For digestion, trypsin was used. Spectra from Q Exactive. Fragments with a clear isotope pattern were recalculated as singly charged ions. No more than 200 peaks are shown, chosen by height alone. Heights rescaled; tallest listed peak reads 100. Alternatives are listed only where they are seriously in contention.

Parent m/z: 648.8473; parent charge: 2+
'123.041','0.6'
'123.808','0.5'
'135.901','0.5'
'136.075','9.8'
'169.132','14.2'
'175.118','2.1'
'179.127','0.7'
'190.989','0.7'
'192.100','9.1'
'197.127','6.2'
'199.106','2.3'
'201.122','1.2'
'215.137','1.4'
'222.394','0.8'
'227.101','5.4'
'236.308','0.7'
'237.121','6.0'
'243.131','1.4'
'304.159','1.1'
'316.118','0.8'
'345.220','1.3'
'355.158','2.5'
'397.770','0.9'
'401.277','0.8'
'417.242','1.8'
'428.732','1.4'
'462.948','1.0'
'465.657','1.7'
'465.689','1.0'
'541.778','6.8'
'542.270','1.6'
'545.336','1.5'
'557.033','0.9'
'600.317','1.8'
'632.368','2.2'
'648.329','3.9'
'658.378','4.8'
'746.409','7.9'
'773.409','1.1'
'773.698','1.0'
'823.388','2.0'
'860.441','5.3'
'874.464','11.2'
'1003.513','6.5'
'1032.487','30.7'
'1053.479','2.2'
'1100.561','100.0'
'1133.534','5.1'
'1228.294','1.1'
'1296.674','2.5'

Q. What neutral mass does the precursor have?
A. Take the m/z, subtract 1.00728, multiply what remains by 2, and you get 1295.680 Da.

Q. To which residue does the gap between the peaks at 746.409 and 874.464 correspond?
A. The gap is 128.055, which matches glutamine (Q), residue mass 128.059.

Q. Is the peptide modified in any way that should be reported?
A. No.

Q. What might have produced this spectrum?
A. PVPEQNSSLGLR
Assignment confidence: 99%

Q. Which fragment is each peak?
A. 1100.561 [y10] | 169.132 [a2] | 874.464 [y8] | 746.409 [y7] | 541.778 [y10-18^2] | 1003.513 [y9] | 197.127 [b2] | 227.101 [int PE] | 355.158 [int PEQ] | 1296.674 [parent] | 199.106 [int PE-28] | 632.368 [y6] | 175.118 [y1] | 600.317 [y11^2] | 542.270 [y10-17^2] | 545.336 [y5] | 428.732 [y8-18^2] | 345.220 [y3] | 201.122 [int SL]